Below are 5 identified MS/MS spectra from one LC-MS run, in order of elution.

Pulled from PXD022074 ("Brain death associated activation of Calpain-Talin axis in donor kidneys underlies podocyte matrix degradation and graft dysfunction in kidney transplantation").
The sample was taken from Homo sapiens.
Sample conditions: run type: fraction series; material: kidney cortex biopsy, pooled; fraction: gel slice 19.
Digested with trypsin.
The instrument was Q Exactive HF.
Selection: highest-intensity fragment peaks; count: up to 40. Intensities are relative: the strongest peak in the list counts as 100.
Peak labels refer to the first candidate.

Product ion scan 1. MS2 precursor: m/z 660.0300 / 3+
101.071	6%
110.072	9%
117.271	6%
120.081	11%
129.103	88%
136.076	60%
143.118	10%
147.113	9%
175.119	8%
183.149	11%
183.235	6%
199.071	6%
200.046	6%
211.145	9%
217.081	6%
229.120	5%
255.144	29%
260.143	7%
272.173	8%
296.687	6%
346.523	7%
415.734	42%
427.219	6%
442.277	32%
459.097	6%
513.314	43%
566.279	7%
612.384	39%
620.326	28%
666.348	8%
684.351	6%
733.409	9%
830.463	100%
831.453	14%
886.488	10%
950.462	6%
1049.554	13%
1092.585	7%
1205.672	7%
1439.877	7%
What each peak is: 147.113 y1, 620.326 y5, 733.409 y6, 830.463 y7, 415.734 y7^2+, 1092.585 y9, 1205.672 y10, 260.143 b2, 886.488 b8, 1049.554 b9, 129.103 y1-H2O, 183.149 int(PL-CO), 199.071 int(TD-H2O), 211.145 int(PL), 217.081 int(TD), 427.219 int(PLTD), 136.076 Imm-Y
Suggested sequence: MKPLM(ox)GVIYVPLTDKEK, 0.90; or M(ox)KPLMGVIYVPLTDKEK, 0.05
Monoisotopic mass: 1977.0679 Da; From protein: Protein-L-isoaspartate(D-aspartate) O-methyltransferase (PCMT1, P22061); Precursor neutral mass: 1977.068 Da; Order not fixed by the main ion series: M1-K2, P3-V7, T13-E16

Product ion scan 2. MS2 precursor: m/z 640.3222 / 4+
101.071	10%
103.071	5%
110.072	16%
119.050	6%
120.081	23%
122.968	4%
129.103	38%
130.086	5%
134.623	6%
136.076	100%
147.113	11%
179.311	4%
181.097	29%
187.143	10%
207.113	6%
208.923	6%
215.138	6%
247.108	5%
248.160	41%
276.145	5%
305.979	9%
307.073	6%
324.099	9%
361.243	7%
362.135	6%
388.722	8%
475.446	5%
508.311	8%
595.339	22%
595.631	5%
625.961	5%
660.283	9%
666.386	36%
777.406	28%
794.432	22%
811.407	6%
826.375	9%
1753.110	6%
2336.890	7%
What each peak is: 147.113 y1, 248.160 y2, 361.243 y3, 508.311 y4, 595.339 y5, 666.386 y6, 794.432 y7, 324.099 b2, 826.375 b13^2+, 129.103 y1-H2O, 130.086 y1-NH3, 777.406 y7-NH3, 388.722 y7-H2O^2+, 660.283 b10-NH3^2+, 187.143 int(IT-CO), 215.138 int(IT), 101.071 Imm-Q, 110.072 Imm-H, 120.081 Imm-F, 136.076 Imm-Y
Suggested sequence: YC(cam)ENKFNDKHITTLQASFLTK, 0.90
Monoisotopic mass: 2557.2635 Da; From protein: Ras-related protein Rab-21 (RAB21, Q9UL25); Precursor neutral mass: 2557.260 Da; Order not fixed by the main ion series: Y1-C2, E3-T13

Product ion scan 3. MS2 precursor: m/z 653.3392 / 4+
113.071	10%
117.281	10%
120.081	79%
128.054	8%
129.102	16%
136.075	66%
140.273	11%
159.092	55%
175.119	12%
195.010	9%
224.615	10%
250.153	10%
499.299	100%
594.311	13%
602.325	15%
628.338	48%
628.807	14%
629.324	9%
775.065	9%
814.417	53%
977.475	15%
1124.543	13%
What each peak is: 175.119 y1, 499.299 y4, 250.153 y4^2+, 628.338 y5, 814.417 y6, 977.475 y7, 1124.543 y8, 594.311 b11^2+, 628.807 b12-H2O^2+, 120.081 Imm-F, 136.075 Imm-Y, 159.092 Imm-W
Suggested sequence: KGKELDSNPFASLVFYWEPLNR, 0.90
Monoisotopic mass: 2609.3278 Da; From protein: Pyridoxine-5'-phosphate oxidase (PNPO, Q9NVS9); Precursor neutral mass: 2609.328 Da; Order not fixed by the main ion series: K1-A11, S12-V14, P19-N21

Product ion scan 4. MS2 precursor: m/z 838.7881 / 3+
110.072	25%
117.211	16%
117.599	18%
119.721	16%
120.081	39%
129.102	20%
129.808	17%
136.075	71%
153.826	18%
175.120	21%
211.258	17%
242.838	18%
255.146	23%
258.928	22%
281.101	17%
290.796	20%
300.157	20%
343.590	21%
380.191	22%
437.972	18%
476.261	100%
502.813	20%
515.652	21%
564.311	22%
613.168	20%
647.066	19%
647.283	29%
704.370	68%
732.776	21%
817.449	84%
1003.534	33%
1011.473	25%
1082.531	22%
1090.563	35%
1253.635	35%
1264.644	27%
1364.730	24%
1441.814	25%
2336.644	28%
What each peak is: 175.120 y1, 476.261 y4, 704.370 y6, 817.449 y7, 1003.534 y8, 1090.563 y9, 1253.635 y10, 564.311 b5, 255.146 y2-NH3, 380.191 int(LHE), 110.072 Imm-H, 120.081 Imm-F, 136.075 Imm-Y
Suggested sequence: LALHELKNLTQYSWLLDGFPR, 0.90
Monoisotopic mass: 2513.3431 Da; From protein: GTP:AMP phosphotransferase AK3, mitochondrial (AK3, Q9UIJ7); Precursor neutral mass: 2513.342 Da; Order not fixed by the main ion series: L1-E5, L6-Q11, L16-D17, G18-P20

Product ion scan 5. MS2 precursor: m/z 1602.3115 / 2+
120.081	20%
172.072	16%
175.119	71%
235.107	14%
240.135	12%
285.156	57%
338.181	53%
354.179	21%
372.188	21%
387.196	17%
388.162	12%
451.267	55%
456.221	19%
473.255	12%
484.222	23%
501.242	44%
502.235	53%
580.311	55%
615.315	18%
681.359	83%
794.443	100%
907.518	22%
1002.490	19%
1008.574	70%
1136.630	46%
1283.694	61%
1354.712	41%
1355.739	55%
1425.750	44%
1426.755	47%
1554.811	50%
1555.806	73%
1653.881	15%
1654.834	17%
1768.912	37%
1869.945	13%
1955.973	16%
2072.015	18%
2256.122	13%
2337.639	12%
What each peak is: 175.119 y1, 338.181 y2, 451.267 y3, 580.311 y4, 681.359 y5, 794.443 y6, 907.518 y7, 1008.574 y8, 1136.630 y9, 1283.694 y10, 1354.712 y11, 1425.750 y12, 1554.811 y13, 1653.881 y14, 1955.973 y17, 172.072 b2, 285.156 b3, 372.188 b4, 354.179 b4-H2O, 501.242 b5-H2O, 502.235 b5-NH3, 615.315 b6-NH3, 1002.490 b10-H2O, 235.107 int(SF), 120.081 Imm-F, 1426.755 y12 isotope, 1555.806 y13 isotope
Suggested sequence: NGLSFIETSALDSTNVEAAFQTILTEIYR, 0.99
Monoisotopic mass: 3202.6034 Da; From protein: Ras-related protein Rab-11A (RAB11A, P62491); Precursor neutral mass: 3202.608 Da; Order not fixed by the main ion series: N1-G2, F5-D12, S13-N15